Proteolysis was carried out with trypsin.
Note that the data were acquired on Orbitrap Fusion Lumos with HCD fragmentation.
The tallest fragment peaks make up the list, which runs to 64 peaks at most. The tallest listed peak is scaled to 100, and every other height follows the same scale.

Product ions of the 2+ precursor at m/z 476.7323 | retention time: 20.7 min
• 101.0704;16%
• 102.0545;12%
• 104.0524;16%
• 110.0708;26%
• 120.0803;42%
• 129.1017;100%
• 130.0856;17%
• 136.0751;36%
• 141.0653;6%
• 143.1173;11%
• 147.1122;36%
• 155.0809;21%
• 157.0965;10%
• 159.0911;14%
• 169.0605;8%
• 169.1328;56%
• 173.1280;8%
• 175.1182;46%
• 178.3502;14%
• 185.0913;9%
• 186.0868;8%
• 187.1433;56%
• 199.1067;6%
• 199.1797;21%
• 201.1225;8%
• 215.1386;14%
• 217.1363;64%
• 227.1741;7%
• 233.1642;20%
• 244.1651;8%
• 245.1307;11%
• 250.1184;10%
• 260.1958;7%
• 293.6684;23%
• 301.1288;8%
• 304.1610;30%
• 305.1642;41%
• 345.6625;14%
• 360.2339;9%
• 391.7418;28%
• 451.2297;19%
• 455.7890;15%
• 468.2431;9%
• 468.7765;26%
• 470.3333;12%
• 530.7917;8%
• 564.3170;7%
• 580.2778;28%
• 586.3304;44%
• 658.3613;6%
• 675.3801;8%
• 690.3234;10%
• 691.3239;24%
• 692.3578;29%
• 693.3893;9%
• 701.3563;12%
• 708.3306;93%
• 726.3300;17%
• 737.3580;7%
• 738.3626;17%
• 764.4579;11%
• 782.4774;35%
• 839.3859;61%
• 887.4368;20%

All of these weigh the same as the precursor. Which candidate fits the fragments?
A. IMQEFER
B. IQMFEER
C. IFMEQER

IMQEFER (A). The b and y ions that match come to 7 for A, 4 for B and 3 for C.

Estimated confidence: secure, 99%
Fragment assignments:
175.12 → y1
304.16 → y2
451.23 → y3
580.28 → y4
708.33 → y5
839.39 → y6
245.13 → b2
690.32 → y5-H2O
345.66 → y5-H2O(2+)
217.14 → a2
101.07 → imm. Q
102.05 → imm. E
104.05 → imm. M
120.08 → imm. F